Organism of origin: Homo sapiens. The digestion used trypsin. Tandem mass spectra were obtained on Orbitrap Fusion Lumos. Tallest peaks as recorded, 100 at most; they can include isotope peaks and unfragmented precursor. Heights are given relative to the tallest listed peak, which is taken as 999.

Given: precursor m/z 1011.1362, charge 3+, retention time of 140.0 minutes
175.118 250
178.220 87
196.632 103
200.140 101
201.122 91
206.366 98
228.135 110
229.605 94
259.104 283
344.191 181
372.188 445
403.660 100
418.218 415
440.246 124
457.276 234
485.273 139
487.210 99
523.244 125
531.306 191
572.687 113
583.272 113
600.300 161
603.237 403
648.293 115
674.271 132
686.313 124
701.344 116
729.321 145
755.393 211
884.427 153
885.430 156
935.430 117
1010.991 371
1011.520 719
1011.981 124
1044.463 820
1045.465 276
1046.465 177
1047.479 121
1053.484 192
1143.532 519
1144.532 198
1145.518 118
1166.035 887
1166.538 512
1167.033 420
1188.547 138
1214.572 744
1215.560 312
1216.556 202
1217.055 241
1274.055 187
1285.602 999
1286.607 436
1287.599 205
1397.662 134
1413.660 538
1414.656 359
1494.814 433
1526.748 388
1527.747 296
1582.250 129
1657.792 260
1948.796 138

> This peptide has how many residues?
Residues: 28.

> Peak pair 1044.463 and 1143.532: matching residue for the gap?
Observed 99.069, residue mass 99.068, matched to valine (V).

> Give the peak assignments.
175.118 is y1+ +R; 418.218 is y3+ +GW; 531.306 is y4+ +I; 755.393 is y6+ +SH; 884.427 is y7+ +E; 1044.463 is y8+ +C[+57.0215]; 1143.532 is y9+ +V; 1214.572 is y10+ +A; 1285.602 is y11+ +A; 1413.660 is y12+ +Q; 1526.748 is y13+ +L; 1657.792 is y14+ +M; 1166.035 is y21++; 1274.055 is y23++ +DT; 201.122 is b2+ +IS; 372.188 is b4+ +GN; 485.273 is b5+ +I; 600.300 is b6+ +D; 701.344 is b7+ +T; 1188.547 is b12+; 583.272 is b6-NH3+; 344.191 is a4+; 457.276 is a5+; 200.140 is internal NI-CO; 228.135 is internal NI; 259.104 is internal SGN; 603.237 is internal PEGGFD; 885.430 is y7+ 13C; 1045.465 is y8+ 13C; 1046.465 is y8+ 13C2; 1144.532 is y9+ 13C; 1166.538 is y21++ 13C; 1167.033 is y21++ 13C2; 1286.607 is y11+ 13C; 1414.656 is y12+ 13C; 1527.747 is y13+ 13C

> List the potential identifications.
  ISGNIDTPEGGFDAMLQAAVC[+57.0215]ESHIGWR	99%

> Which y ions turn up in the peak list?
y1, y3, y4, y6, y7, y8, y9, y10, y11, y12, y13, y14, y21 and y23.